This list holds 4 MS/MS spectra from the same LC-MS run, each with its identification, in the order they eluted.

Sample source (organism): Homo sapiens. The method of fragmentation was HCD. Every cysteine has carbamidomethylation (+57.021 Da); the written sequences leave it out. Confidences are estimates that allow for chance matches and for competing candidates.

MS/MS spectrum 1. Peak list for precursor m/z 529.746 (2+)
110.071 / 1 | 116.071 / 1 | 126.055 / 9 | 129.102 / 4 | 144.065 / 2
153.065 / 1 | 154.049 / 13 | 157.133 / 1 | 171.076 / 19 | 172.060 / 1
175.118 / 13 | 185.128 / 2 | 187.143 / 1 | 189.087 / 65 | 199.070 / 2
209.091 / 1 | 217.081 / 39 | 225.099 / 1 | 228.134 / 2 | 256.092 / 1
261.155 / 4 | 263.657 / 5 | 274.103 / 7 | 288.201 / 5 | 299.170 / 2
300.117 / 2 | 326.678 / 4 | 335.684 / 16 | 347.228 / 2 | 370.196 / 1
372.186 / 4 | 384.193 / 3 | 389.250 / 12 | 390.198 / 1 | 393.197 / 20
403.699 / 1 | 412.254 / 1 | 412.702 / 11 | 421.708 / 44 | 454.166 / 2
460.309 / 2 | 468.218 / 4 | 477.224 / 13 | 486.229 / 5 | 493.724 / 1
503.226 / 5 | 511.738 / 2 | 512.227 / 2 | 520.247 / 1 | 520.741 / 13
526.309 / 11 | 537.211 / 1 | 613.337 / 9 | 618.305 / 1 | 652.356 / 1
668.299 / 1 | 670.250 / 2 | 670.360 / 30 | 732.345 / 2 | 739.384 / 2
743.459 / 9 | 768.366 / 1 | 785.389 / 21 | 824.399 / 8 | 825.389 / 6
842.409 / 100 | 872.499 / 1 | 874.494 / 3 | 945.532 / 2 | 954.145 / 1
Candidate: SEGN[Deamidated]GSHTIR
Match confidence: confident, 99%
Annotated peaks: 110.071 -> H immonium, 175.118 -> y1, 189.087 -> a2, 199.070 -> b2-18, 217.081 -> b2, 225.099 -> SH internal, 256.092 -> b3-18, 274.103 -> b3, 288.201 -> y2, 326.678 -> y6-18(2+), 335.684 -> y6(2+), 384.193 -> y7-18(2+), 389.250 -> y3, 393.197 -> y7(2+), 412.702 -> y8-18(2+), 421.708 -> y8(2+), 477.224 -> y9-18(2+), 486.229 -> y9(2+), 520.741 -> parent-18(2+), 526.309 -> y4, 613.337 -> y5, 652.356 -> y6-18, 670.360 -> y6, 768.366 -> y7-17, 785.389 -> y7, 824.399 -> y8-18, 825.389 -> y8-17, 842.409 -> y8

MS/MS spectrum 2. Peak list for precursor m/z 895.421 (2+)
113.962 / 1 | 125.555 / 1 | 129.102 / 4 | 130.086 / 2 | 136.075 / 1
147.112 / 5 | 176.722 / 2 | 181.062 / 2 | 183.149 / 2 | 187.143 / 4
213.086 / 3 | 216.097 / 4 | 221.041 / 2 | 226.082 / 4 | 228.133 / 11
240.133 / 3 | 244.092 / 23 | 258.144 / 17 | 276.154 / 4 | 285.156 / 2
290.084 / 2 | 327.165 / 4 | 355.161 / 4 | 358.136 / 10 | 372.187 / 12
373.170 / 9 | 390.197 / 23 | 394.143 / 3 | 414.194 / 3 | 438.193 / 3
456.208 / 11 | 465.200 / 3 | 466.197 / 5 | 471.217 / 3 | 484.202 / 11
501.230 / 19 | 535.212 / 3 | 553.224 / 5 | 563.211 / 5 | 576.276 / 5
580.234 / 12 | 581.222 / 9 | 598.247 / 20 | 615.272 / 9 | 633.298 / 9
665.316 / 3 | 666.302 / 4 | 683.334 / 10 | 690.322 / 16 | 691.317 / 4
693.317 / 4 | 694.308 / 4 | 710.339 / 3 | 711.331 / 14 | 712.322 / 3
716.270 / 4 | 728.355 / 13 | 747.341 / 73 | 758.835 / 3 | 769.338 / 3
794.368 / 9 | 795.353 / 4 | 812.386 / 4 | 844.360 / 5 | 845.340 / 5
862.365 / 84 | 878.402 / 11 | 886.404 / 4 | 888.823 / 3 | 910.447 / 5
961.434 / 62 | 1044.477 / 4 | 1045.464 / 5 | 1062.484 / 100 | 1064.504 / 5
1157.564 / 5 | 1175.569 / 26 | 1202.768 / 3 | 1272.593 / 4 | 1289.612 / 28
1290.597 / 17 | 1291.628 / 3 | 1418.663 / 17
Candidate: SGLNENLTVN[Deamidated]GGGWNEK
Match confidence: confident, 99%
Annotated peaks: 129.102 -> y1-18, 130.086 -> y1-17, 147.112 -> y1, 216.097 -> NE-28 internal, 226.082 -> NE-18 internal, 228.133 -> LN internal, 240.133 -> b3-18, 244.092 -> NE internal, 258.144 -> b3, 276.154 -> y2, 285.156 -> GLN internal, 355.161 -> b4-17, 358.136 -> NEN internal, 372.187 -> b4, 373.170 -> y3-17, 390.197 -> y3, 471.217 -> LNEN internal, 484.202 -> b5-17, 501.230 -> b5, 576.276 -> y4, 598.247 -> b6-17, 615.272 -> b6, 633.298 -> y5, 690.322 -> y6, 710.339 -> b7-18, 711.331 -> b7-17, 728.355 -> b7, 747.341 -> y7, 812.386 -> b8-17, 844.360 -> y8-18, 845.340 -> y8-17, 862.365 -> y8, 886.404 -> parent-18(2+), 961.434 -> y9, 1044.477 -> y10-18, 1045.464 -> y10-17, 1062.484 -> y10, 1175.569 -> y11, 1272.593 -> y12-17, 1289.612 -> y12, 1418.663 -> y13

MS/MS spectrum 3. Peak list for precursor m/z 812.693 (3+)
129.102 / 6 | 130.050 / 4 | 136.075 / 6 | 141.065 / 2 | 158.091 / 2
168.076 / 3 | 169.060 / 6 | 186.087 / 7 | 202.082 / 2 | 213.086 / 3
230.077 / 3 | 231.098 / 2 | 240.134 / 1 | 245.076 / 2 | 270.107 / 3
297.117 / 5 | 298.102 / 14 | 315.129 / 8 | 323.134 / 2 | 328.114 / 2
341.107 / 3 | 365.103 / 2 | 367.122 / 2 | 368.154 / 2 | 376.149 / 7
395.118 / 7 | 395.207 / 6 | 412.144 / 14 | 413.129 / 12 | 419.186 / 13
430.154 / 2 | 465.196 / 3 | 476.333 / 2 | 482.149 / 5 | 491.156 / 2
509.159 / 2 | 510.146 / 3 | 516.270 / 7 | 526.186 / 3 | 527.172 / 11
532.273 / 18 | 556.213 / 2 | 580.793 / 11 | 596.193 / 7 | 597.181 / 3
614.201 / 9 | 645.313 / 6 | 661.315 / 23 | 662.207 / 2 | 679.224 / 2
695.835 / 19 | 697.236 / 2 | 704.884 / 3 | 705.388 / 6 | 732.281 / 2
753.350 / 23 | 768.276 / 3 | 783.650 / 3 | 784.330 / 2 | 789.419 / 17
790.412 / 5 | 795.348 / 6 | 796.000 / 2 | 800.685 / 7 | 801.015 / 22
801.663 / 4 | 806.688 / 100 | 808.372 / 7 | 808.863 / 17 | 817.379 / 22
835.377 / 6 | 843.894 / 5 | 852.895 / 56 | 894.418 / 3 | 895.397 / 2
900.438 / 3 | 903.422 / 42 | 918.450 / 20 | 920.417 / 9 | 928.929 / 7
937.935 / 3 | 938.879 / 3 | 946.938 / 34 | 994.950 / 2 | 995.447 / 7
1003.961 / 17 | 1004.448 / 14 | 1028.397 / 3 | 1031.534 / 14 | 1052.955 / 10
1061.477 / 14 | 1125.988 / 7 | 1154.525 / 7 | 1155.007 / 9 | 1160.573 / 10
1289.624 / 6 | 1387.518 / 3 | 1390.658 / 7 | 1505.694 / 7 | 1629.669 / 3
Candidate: QGEDNSTAQDTEELEKEIRED
Match confidence: confident, 99%
Annotated peaks: 158.091 -> a2, 168.076 -> b2-18, 169.060 -> b2-17, 186.087 -> b2, 202.082 -> NS internal, 213.086 -> TE-18 internal, 230.077 -> DN internal, 231.098 -> TE internal, 245.076 -> y2-18, 297.117 -> b3-18, 298.102 -> b3-17, 315.129 -> b3, 395.207 -> y6(2+), 412.144 -> b4-18, 413.129 -> b4-17, 419.186 -> y3, 430.154 -> b4, 516.270 -> y8(2+), 526.186 -> b5-18, 527.172 -> b5-17, 532.273 -> y4, 580.793 -> y9(2+), 614.201 -> b6-17, 645.313 -> y10(2+), 661.315 -> y5, 695.835 -> y11(2+), 732.281 -> b7, 753.350 -> y12(2+), 789.419 -> y6, 806.688 -> parent-18(3+), 808.372 -> y13-18(2+), 808.863 -> y13-17(2+), 817.379 -> y13(2+), 843.894 -> y14-18(2+), 852.895 -> y14(2+), 894.418 -> y15-18(2+), 900.438 -> y7-18, 903.422 -> y15(2+), 918.450 -> y7, 937.935 -> y16-18(2+), 946.938 -> y16(2+), 994.950 -> y17-18(2+), 995.447 -> y17-17(2+), 1003.961 -> y17(2+), 1028.397 -> b10-18, 1031.534 -> y8, 1052.955 -> y18-17(2+), 1061.477 -> y18(2+), 1125.988 -> y19(2+), 1160.573 -> y9, 1289.624 -> y10, 1387.518 -> b13-18, 1390.658 -> y11, 1505.694 -> y12

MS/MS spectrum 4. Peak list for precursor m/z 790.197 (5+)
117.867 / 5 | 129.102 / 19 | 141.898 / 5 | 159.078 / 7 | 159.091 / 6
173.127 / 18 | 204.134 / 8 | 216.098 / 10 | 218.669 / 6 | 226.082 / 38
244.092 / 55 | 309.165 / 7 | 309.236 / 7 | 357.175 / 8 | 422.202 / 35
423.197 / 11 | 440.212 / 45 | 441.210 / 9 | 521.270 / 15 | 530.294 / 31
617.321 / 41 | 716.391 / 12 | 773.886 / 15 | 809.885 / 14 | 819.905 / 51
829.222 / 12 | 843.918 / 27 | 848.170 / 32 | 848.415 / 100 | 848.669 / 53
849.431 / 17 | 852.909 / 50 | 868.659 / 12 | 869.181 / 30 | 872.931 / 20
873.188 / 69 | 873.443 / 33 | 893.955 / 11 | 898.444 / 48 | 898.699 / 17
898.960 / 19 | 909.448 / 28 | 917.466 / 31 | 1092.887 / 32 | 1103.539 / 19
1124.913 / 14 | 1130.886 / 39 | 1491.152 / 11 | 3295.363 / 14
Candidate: ENLTVNGGGWNEKSVKLSSQISAGEEKWNSVSPASAGK via the M+1 peak
Match confidence: probable, 85%
Also possible: something unlisted (unlikely, 15%)
Annotated peaks: 129.102 -> y1-18, 159.091 -> W immonium, 204.134 -> y2, 216.098 -> a2, 226.082 -> b2-18, 244.092 -> b2, 309.165 -> y7(2+), 357.175 -> b3, 440.212 -> b4-18, 530.294 -> y6, 617.321 -> y7, 716.391 -> y8, 848.415 -> b16-18(2+), 852.909 -> y17(2+), 909.448 -> y18(2+), 917.466 -> y10, 1103.539 -> y11